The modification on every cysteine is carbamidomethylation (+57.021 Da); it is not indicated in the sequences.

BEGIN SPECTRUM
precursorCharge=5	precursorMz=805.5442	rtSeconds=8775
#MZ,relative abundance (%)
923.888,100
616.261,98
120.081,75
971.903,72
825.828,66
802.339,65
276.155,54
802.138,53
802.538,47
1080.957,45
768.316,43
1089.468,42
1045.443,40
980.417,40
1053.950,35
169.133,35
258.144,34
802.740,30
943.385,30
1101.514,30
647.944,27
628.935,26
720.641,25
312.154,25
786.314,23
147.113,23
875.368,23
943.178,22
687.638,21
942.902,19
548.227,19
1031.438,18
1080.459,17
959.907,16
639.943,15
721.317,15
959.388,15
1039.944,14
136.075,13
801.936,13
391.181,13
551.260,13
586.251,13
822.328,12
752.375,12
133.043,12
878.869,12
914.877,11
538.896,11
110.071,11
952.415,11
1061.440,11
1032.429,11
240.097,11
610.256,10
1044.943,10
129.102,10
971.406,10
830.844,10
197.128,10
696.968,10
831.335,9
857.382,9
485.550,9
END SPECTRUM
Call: QQTCRSLSEADSHCLEGFAPVDGCGCPDHTFLDEK (highly likely)
Modifications: only the fixed ones
Chemical formula: C165H251N49O61S4
Theoretical neutral mass: 4022.6928 Da
Explained intensity: 80%
Protein: Mucin-2 (MUC2, Q02817)
Protein positions: 675-709
Species: Homo sapiens
Neutral mass: 4022.685 Da
Peak identities: y1+ (147.113), y2+ (276.155), y3+ (391.181), y6+ (752.375), y9+ (1101.514), y9++ (551.260), y13++ (768.316), y14++ (825.828), y15++ (875.368), y16++ (923.888), y16+++ (616.261), y17+++ (639.943), y19++ (1061.440), b14++ (830.844), b17++ (980.417), b18++ (1053.950), b19++ (1089.468), y1-H2O+ (129.102), y2-H2O+ (258.144), y16-H2O++ (914.877), b2-NH3+ (240.097), b7-NH3+ (857.382), b14-NH3++ (822.328), b15-NH3++ (878.869), b16-H2O++ (942.902), b16-NH3++ (943.385), b17-H2O++ (971.406), b17-NH3++ (971.903), b18-H2O++ (1044.943), b18-NH3++ (1045.443), b19-H2O++ (1080.459), b19-NH3++ (1080.957), precursor-H2O^5 (801.936), precursor-NH3^5 (802.138), int(PV-CO) (169.133), int(PV) (197.128), int(PVD) (312.154), imm. H (110.071), imm. F (120.081), imm. C(cam) (133.043), precursor-NH3^5 M+1 (802.339), precursor-NH3^5 M+2 (802.538), precursor-NH3^5 M+3 (802.740)

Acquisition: Biological source: Homo sapiens. Sample conditions: material: colorectal tissue, microdissected cells (FFPE); clinical group: normal mucosa. For these spectra the fragmentation method was HCD.